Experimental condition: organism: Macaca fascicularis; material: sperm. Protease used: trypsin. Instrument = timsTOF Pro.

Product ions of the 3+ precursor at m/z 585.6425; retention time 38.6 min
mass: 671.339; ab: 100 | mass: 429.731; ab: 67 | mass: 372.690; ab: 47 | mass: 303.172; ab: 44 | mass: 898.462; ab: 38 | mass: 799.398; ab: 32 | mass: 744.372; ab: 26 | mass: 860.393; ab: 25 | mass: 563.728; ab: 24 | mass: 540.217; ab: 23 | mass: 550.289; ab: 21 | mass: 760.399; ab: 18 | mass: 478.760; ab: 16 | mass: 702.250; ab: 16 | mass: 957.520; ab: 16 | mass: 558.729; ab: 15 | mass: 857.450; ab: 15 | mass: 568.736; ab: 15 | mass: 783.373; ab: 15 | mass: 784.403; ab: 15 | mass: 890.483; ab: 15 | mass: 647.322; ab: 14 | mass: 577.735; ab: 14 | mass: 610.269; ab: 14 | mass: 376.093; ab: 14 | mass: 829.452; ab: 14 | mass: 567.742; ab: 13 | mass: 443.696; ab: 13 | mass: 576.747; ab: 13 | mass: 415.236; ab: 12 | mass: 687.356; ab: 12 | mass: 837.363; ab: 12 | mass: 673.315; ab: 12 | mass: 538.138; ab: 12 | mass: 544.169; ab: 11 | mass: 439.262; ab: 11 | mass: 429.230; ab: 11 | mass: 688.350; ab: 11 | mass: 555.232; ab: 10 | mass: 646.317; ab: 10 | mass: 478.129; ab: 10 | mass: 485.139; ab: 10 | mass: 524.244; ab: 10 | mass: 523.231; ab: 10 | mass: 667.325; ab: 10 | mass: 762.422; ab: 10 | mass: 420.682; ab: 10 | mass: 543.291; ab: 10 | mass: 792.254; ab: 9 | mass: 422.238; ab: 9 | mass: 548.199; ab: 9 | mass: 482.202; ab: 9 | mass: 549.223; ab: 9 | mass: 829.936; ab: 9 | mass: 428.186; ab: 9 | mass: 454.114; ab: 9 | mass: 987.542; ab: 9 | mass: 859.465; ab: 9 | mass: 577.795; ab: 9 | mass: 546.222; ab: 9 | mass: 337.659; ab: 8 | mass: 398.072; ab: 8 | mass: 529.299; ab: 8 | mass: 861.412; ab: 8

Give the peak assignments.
[(303.17, "y_2"), (671.34, "y_6"), (799.40, "y_7"), (898.46, "y_8"), (829.45, "y_16++"), (422.24, "b_5"), (550.29, "b_6"), (687.36, "b_7"), (744.37, "b_8"), (372.69, "b_8++"), (857.45, "b_9"), (429.23, "b_9++"), (478.76, "b_10++")]

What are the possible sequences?
PPGAVQHGLVQPGVDQR (confidence 0.99)

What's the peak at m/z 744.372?
m/z 744.372 corresponds to b_8, i.e. the first 8 residues (PPGAVQHG), charge 1+.

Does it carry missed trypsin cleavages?
No missed sites.